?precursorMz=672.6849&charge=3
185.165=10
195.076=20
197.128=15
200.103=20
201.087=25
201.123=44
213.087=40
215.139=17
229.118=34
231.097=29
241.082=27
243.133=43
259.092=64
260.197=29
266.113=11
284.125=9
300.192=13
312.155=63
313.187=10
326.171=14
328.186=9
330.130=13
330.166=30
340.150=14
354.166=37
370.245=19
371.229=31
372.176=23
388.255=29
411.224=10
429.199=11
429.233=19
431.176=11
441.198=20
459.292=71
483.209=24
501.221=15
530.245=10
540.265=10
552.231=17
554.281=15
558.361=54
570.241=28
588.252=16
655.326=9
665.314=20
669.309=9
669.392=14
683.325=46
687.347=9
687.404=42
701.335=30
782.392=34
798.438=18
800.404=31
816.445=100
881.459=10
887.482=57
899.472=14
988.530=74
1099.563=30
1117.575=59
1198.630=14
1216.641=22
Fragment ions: 260.197 [y2], 388.255 [y3], 459.292 [y4], 558.361 [y5], 687.404 [y6], 816.445 [y7], 887.482 [y8], 988.530 [y9], 1117.575 [y10], 1216.641 [y11], 259.092 [b2], 372.176 [b3], 501.221 [b4], 588.252 [b5], 701.335 [b6], 800.404 [b7], 899.472 [b8], 370.245 [y3-H2O], 371.229 [y3-NH3], 669.392 [y6-H2O], 798.438 [y7-H2O], 1099.563 [y10-H2O], 1198.630 [y11-H2O], 241.082 [b2-H2O], 354.166 [b3-H2O], 483.209 [b4-H2O], 570.241 [b5-H2O], 683.325 [b6-H2O], 782.392 [b7-H2O], 881.459 [b8-H2O], 231.097 [a2], 200.103 [int(AQ)], 201.087 [int(AE)], 201.123 [int(SI)], 215.139 [int(EL-CO)], 229.118 [int(VE)], 243.133 [int(EL)], 300.192 [int(SIV)], 312.155 [int(LES-H2O)], 313.187 [int(AQL)], 328.186 [int(VVE)], 330.130 [int(AEE)], 330.166 [int(LES)], 429.199 [int(AEEV)], 429.233 [int(ESIV)], 431.176 [int(ETAE)]
Putative peptide: EELESIVVETAEEVAQLK, 0.99
Mods: none
Formula: C87H146N20O34
Theoretical neutral mass: 2015.0310 Da
Error: +0.9 ppm
Intensity explained: 85%
From protein: C4-type zinc ribbon domain-containing protein (CT1375, Q8KCN8)
Residues: 150-167
Observed mass: 2015.033 Da

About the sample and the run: The sample analysed here came from Chlorobaculum tepidum TLS. Conditions of this sample: material: whole cell lysate; time: 40 hours post incubation. Proteins were subjected to digestion with trypsin. Ion dissociation was performed by HCD.